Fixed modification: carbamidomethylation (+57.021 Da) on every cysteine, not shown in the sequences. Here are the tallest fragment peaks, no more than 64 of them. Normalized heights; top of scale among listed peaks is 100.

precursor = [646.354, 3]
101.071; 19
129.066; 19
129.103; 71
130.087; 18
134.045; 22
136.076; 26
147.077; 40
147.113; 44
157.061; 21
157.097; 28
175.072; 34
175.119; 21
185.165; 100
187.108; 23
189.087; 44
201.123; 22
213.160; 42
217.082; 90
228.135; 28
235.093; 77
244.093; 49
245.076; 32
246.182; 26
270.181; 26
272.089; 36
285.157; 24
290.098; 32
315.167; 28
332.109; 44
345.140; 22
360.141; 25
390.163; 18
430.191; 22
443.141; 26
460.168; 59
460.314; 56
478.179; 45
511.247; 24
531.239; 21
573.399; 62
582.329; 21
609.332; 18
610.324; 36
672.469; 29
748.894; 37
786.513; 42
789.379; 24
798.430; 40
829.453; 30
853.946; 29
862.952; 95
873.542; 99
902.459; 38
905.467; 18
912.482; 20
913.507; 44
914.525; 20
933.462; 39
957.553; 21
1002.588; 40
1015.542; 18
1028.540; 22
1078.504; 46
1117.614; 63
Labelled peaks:
y1	175.119
y7	829.453
y8	957.553
y13^2+	748.894
y14^2+	798.430
y15^2+	862.952
y16^2+	912.482
b2	213.160
y15-H2O^2+	853.946
a2	185.165
imm. Q	101.071
Call: IVEVTDVSHKVEQQIGR (prob. 0.90)
Modified residues: none; Formula: C83H141N25O28; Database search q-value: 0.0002; Protein's organism: Vibrio cholerae

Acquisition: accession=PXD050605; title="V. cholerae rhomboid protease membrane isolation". Source species: Vibrio cholerae O1 biovar El Tor str. N16961. Sample details: strain: N16961; material: membrane fraction; fraction: gel band 10. Proteolytic enzyme: trypsin. What were the spectra measured on? Orbitrap Fusion Lumos.